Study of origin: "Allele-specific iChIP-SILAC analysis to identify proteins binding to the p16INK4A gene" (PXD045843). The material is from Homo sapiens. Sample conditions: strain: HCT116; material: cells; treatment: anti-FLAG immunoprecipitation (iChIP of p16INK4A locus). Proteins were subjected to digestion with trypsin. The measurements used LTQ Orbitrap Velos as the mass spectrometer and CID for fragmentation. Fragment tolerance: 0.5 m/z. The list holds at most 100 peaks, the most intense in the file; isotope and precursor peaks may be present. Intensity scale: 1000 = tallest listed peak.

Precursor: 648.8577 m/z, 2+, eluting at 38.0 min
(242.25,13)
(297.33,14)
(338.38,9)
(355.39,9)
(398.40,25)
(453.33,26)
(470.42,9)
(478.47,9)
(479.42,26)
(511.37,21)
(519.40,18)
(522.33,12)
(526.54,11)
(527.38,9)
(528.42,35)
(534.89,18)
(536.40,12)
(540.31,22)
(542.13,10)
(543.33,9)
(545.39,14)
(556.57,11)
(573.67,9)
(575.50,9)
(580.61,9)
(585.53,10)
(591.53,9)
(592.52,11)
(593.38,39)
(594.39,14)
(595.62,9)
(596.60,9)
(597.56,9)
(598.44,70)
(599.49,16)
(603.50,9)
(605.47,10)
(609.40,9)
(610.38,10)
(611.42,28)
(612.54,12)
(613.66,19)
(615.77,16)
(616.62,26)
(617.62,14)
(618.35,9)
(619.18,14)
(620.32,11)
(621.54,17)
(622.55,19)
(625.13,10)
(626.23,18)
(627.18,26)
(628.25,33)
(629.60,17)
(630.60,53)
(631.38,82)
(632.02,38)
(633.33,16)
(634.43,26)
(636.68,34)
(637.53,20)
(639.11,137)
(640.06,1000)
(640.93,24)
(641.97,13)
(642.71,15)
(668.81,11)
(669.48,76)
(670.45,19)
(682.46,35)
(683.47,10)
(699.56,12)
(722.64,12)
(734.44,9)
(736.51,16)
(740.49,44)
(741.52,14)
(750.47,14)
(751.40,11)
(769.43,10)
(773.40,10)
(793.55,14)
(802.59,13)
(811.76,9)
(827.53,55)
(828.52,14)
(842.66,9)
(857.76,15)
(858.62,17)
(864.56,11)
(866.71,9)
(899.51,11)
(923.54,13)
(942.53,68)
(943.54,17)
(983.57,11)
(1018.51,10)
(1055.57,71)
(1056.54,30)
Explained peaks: y4 (398.40), b4-NH3 (453.33), y5 (511.37), y11++ (528.42), b5-NH3 (540.31), y6 (598.44), y6 13C (599.49), b6-NH3 (611.42), b6-NH3 13C (612.54), b6 (628.25), prec-H2O++ (640.06), y7 (669.48), y7 13C (670.45), b7-NH3 (682.46), b7-NH3 13C (683.47), y8 (740.49), y8 13C (741.52), y9 (827.53), y9 13C (828.52), y10 (942.53), y10 13C (943.54), y11 (1055.57), y11 13C (1056.54)
Shortlist: {"QILDSAASLTGSK(+6.02)": "99%"}
Modifications: a heavy SILAC label on K13; Monoisotopic mass: 1295.7028 Da; Mass error: -1.5 ppm; Bond coverage: 8 of 12; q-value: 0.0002; Protein's organism: Homo sapiens; Measured neutral mass: 1295.701 Da; Residues the ladder does not order: Q1-I2, T10-K13